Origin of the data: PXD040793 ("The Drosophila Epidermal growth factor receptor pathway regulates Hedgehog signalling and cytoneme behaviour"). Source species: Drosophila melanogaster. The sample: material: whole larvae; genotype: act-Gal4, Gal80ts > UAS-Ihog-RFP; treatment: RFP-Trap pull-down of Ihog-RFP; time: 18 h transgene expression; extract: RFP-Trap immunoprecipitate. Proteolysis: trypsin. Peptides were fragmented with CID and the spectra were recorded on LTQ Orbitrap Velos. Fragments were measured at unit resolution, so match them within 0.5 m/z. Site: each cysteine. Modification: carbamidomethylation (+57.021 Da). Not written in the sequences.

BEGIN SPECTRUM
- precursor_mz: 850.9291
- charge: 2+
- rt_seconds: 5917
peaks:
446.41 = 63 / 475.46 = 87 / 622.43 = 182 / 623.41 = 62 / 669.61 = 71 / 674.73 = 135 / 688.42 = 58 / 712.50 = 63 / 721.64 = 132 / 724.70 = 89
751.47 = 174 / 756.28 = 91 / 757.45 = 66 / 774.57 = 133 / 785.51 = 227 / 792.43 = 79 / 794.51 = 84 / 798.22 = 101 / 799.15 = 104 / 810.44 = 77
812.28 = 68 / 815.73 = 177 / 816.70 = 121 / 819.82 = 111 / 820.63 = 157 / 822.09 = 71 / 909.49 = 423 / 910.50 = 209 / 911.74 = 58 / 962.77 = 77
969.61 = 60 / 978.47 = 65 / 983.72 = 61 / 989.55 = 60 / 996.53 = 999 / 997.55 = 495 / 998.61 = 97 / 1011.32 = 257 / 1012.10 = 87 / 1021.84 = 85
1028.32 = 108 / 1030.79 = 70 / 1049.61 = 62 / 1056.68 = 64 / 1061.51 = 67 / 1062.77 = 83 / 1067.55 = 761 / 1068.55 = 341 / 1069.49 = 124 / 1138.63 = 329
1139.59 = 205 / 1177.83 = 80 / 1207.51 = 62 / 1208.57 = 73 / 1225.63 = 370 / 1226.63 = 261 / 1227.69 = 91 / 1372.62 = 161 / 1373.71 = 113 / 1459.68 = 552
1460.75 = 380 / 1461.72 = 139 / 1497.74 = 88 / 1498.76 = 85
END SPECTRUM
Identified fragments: -
Proposed sequence: none found
Neutral mass: 1699.844 Da